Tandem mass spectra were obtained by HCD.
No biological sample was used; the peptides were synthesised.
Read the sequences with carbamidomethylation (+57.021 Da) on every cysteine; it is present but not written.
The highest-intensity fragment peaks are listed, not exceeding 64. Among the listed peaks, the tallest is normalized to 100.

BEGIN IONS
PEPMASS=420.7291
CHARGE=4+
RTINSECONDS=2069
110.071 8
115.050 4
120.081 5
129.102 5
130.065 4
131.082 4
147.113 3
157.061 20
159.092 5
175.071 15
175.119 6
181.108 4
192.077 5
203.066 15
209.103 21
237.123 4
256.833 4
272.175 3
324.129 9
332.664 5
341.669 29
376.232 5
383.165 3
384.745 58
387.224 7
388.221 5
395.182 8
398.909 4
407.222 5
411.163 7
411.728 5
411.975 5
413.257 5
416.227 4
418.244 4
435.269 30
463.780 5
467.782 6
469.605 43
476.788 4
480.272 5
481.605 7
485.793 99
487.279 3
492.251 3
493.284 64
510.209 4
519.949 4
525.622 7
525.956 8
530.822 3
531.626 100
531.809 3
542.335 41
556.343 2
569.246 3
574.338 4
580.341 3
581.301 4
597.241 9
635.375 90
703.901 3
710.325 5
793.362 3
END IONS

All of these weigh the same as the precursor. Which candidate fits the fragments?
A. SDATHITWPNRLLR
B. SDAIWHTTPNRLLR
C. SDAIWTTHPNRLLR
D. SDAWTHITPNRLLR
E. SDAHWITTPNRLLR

It is E, SDAHWITTPNRLLR. Matched b and y ions by option: 8 for A, 11 for B, 8 for C, 9 for D and 15 for E.

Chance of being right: 99%
Fragment annotation:
- y1+ +R, 175.12
- y6++, 384.75
- y6+++, 256.83
- y7++ +T, 435.27
- y8++ +T, 485.79
- y9++ +I, 542.34
- y10++ +W, 635.38
- y11++ +H, 703.90
- y11+++, 469.61
- y12+++ +A, 493.28
- y13+++ +D, 531.63
- b2+ +SD, 203.07
- b4+ +AH, 411.16
- b5+ +W, 597.24
- b6+ +I, 710.33
- y6-NH3++, 376.23
- y8-H2O++, 476.79
- b7-H2O+, 793.36
- a2+, 175.07
- a4+, 383.17
- a5+, 569.25
- parent-H2O++++, 416.23
- internal AH-CO, 181.11
- internal AH, 209.10
- internal DAH, 324.13
- internal AHW, 395.18
- internal DAHW, 510.21
- imm H, 110.07
- imm W, 159.09